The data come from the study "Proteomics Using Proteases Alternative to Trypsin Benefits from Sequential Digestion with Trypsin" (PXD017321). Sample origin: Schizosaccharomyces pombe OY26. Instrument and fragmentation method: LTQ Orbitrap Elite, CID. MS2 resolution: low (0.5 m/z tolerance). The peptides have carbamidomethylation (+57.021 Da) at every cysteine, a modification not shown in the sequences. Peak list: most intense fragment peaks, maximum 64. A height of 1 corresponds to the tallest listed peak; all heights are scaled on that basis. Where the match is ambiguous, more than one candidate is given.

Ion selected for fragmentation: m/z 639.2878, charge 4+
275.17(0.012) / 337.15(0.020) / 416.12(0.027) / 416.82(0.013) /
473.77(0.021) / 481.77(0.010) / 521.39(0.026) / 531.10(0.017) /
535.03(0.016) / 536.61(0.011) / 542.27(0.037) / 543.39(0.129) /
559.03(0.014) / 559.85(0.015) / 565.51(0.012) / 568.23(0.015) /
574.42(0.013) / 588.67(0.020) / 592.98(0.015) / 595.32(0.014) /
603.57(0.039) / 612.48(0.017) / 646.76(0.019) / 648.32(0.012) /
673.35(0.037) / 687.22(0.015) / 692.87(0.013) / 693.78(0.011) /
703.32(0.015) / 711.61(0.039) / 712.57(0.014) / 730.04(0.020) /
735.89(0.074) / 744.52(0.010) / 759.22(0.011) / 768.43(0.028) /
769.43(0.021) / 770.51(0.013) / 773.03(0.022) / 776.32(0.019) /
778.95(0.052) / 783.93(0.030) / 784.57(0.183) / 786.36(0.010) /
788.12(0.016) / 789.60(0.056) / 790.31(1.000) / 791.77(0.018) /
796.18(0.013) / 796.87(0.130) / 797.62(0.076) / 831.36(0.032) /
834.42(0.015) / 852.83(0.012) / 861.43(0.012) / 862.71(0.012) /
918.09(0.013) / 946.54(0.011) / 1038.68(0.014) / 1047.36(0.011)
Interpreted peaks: 673.35 [y6], 831.36 [y8 +SA], 416.12 [y8++], 473.77 [y9++ +N[+0.9840]], 603.57 [y12++ +SGD], 711.61 [y14++ +ES], 768.43 [y15++ +N], 796.87 [y16++ +G], 735.89 [y21+++], 790.31 [y22+++ +Y]
Hits:
1. SVYKNQNQGNESSGDN[+0.9840]SAPEGDKK (fairly high)
Precursor mass error: +0.2 ppm | Intensity explained: 54% | Backbone bonds with an ion: 9 of 23 | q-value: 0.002 | Species: Schizosaccharomyces pombe | Measured neutral mass: 2553.122 Da | Residues the ladder does not order: S1-V2, K4-Q8, E11-S12, S13-D15, S17-A18, P19-K24